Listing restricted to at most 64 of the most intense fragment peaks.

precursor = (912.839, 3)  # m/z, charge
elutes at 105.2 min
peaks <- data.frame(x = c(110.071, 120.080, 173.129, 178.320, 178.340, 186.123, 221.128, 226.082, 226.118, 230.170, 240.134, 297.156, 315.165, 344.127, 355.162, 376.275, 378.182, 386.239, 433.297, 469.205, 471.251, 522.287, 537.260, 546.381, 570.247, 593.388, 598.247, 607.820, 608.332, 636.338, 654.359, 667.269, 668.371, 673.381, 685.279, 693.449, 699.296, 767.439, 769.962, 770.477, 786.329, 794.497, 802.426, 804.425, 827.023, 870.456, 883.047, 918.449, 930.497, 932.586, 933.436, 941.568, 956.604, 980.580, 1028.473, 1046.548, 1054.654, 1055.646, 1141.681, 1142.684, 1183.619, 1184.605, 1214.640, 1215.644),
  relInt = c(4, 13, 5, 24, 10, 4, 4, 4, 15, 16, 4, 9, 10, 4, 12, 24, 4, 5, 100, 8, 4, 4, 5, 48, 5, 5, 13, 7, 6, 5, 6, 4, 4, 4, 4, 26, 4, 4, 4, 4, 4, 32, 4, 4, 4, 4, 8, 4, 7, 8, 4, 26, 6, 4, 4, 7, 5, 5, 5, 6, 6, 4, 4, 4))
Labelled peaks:
- 120.080: F immonium
- 173.129: a2
- 226.118: internal PQ
- 230.170: whole tag
- 297.156: b3-H2O
- 315.165: b3
- 355.162: internal PQE
- 376.275: y1
- 433.297: y2
- 469.205: internal PQEN
- 471.251: b5
- 546.381: y3
- 598.247: internal PQENE
- 685.279: internal PQENES
- 693.449: y4
- 794.497: y5
- 941.568: y6
- 980.580: b10-H2O
- 1054.654: y7
- 1141.681: y8
- 1142.684: y8 13C
Possible identities:
1. VTNVGSLLLTPQENESLFTFLGK(+229.16) 90%
Molecular formula: C122[13C]4H203N28[15N]O38; Bond coverage: 10 of 22; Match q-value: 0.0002; Protein: Actin nucleation-promoting factor WASL (WASL, O00401); Position in protein: 14-36; Organism: Homo sapiens

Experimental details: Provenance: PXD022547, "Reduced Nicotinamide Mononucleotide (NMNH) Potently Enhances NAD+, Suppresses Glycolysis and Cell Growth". The sample was prepared from Homo sapiens. Recorded for this sample: material: cultured cells. Enzyme used for proteolysis: trypsin. The fragmentation method was HCD, and the measurements were made on Orbitrap Fusion Lumos.